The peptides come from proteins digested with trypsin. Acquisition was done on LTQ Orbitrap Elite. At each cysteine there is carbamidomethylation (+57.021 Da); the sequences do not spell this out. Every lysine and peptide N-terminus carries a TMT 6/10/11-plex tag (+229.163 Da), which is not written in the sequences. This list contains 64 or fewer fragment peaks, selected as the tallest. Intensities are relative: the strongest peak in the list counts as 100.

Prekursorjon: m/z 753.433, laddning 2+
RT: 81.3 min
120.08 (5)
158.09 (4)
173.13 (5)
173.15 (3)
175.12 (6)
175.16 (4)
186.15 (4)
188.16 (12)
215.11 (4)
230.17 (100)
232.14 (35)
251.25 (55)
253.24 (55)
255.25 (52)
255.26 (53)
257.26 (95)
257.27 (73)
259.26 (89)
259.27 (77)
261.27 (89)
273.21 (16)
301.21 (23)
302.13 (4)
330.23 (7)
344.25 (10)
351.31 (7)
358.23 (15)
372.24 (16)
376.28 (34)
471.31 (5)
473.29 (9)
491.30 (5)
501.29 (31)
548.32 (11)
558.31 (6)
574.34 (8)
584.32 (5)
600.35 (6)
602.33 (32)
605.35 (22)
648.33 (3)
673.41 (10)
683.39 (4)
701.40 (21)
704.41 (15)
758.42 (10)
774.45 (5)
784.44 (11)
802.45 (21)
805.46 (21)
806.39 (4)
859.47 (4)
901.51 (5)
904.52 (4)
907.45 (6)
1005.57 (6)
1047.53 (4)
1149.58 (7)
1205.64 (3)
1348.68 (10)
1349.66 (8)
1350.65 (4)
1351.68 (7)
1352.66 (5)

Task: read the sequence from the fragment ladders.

With a charge of 2+, the precursor at m/z 753.433 amounts to 1504.851 Da as a neutral molecule.

Reading the y ions from the C-terminus, with water plus a proton (19.018) as the start:
y1 376.28: +357.26 = K(+229.16)
y2 491.30: +115.02 = D
y3 548.32: +57.02 = G
y4 605.35: +57.03 = G
y5 704.41: +99.06 = V
y6 805.46: +101.05 = T
y7 904.52: +99.06 = V
y8 1005.57: +101.05 = T
Going from the last y ion to the whole peptide (MH+): 500.29 = a gap (could be D + R, after taking off the terminal +229.16, in either order)

Here is the b series, read from the N-terminus and starting from a proton (1.007):
b1 301.21: +300.20 = A with the terminal +229.16
b2 372.24: +71.03 = A
b3 501.29: +129.05 = E
b4 602.33: +101.04 = T
b5 701.40: +99.07 = V
b6 802.45: +101.05 = T

Match: AAETVTVGGDK, calculated mass 1504.850 Da.

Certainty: high, 99%
Explained peaks: 230.17 -> intact tag, 376.28 -> y1, 602.33 -> b4, 501.29 -> b3, 301.21 -> b1, 605.35 -> y4, 701.40 -> b5, 802.45 -> b6, 805.46 -> y6, 273.21 -> a1, 372.24 -> b2, 704.41 -> y5, 784.44 -> b6-H2O, 548.32 -> y3, 344.25 -> a2, 673.41 -> a5, 473.29 -> a3, 574.34 -> a4, 1005.57 -> y8, 491.30 -> y2, 584.32 -> b4-H2O, 904.52 -> y7, 683.39 -> b5-H2O, 302.13 -> internal AET